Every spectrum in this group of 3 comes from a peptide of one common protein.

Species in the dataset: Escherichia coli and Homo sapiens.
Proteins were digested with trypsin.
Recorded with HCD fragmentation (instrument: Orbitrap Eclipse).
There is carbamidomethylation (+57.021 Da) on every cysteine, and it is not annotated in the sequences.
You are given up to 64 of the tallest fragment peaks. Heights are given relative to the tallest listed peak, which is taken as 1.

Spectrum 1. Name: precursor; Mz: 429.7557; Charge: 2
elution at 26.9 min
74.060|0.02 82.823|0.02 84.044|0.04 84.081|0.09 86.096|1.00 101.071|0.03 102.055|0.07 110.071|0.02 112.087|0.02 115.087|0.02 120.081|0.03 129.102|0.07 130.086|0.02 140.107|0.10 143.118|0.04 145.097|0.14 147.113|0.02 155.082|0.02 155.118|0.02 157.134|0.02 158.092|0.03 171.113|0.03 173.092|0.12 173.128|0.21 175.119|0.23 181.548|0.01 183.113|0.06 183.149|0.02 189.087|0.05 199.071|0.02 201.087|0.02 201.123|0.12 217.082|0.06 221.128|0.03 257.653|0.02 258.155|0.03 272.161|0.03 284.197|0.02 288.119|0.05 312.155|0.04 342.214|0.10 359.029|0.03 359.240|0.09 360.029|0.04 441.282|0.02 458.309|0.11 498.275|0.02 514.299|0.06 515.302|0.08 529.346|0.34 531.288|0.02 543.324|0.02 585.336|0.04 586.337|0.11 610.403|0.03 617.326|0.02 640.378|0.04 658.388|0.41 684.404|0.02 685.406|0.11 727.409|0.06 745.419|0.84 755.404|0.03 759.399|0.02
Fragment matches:
ion	m/z
y1 +R	175.119
y2 +K[+56.0262]	359.240
y3 +V	458.309
y4 +A	529.346
y5 +E	658.388
y6 +S	745.419
b2 +IS	201.123
y1-17	158.092
y2-17	342.214
y3-17	441.282
y5-18	640.378
y6-18	727.409
b2-18	183.113
b3-18	312.155
a2	173.128
int. AV-28	143.118
int. AV	171.113
int. EA-28	173.092
int. SE-28	189.087
int. SE-18	199.071
int. EA	201.087
int. SE	217.082
int. VK[+56.0262]	284.197
int. SEA	288.119
E-18 immonium	84.044
L/I immonium	86.096
E immonium	102.055
R-17 immonium	112.087
First choice: ISEAVK[+56.0262]R
Chance of being right: 90%
Alternatives: none found

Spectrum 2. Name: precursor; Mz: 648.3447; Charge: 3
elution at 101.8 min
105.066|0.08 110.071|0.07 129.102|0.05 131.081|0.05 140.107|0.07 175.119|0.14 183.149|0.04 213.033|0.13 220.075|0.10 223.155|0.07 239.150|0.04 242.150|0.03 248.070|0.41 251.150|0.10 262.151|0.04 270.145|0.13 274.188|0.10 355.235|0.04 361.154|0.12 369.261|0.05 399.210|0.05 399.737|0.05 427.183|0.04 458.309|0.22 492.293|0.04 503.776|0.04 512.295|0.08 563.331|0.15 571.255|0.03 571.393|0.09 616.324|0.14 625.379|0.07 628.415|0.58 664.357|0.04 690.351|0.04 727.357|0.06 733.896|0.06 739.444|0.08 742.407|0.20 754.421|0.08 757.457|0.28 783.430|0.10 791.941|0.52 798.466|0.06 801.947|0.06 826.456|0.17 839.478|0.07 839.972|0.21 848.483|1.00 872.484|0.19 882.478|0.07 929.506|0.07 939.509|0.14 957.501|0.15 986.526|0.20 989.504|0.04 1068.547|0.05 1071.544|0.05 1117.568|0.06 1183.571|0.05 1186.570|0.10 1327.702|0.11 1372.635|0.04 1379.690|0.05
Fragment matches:
ion	m/z
y1 +R	175.119
y2 +V	274.188
y3 +K[+56.0262]	458.309
y4 +L	571.393
y5 +G	628.415
y6 +E	757.457
y7 +D	872.484
y8 +N	986.526
y9 +M	1117.568
y11 +PL	1327.702
y11^2+	664.357
y12^2+ +R	742.407
y13^2+ +V	791.941
y14^2+ +L	848.483
b2 +SC	248.070
b3 +L	361.154
b5 +VR	616.324
b7 +PL	826.456
b8 +M	957.501
b9 +N	1071.544
b10 +D	1186.570
b12 +EG	1372.635
y6-18	739.444
y12-17^2+	733.896
y13-17^2+	783.430
y14-18^2+	839.478
y14-17^2+	839.972
a2	220.075
a7	798.466
a8	929.506
int. GLK[+56.0262]	355.235
int. LVR	369.261
int. PLMND	571.255
First choice: SCLVRPLMNDEGLK[+56.0262]VR
Chance of being right: 90%
Alternatives: none found

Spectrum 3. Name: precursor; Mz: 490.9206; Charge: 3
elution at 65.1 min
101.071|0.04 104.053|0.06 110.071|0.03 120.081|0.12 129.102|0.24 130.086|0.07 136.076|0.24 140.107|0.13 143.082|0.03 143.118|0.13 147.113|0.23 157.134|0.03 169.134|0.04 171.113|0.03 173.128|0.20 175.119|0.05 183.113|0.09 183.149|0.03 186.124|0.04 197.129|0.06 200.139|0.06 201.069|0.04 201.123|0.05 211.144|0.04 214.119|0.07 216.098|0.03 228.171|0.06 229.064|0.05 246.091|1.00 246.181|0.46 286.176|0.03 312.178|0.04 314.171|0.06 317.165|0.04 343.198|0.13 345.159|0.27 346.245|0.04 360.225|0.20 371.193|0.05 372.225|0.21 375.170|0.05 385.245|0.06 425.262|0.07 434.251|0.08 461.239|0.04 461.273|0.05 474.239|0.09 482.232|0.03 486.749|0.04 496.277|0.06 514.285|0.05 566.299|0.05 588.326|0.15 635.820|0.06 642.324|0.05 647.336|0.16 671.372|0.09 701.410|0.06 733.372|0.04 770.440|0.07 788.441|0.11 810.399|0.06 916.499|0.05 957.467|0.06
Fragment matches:
ion	m/z
y1 +K	147.113
y3 +AK	346.245
y4 +D	461.273
y6 +GE	647.336
y7 +Y	810.399
y8 +F	957.467
y10^2+ +K[+56.0262]E	635.820
b2 +SL	201.123
b3 +K[+56.0262]	385.245
b4 +E	514.285
y1-18	129.102
y1-17	130.086
b2-18	183.113
b4-18	496.277
a2	173.128
int. K[+56.0262]EF	461.239
F immonium	120.081
Y immonium	136.076
First choice: SLK[+56.0262]EFYGEDAKK
Chance of being right: 90%
Alternatives: none found

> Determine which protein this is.
Aldehyde dehydrogenase, dimeric NADP-preferring (ALDH3A1, P30838, Homo sapiens).

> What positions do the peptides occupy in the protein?
ISEAVKR (4-10), SLKEFYGEDAKK (267-278), SCLVRPLMNDEGLKVR (427-442).

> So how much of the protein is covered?
Covered: 35 of 453 residues = 8%.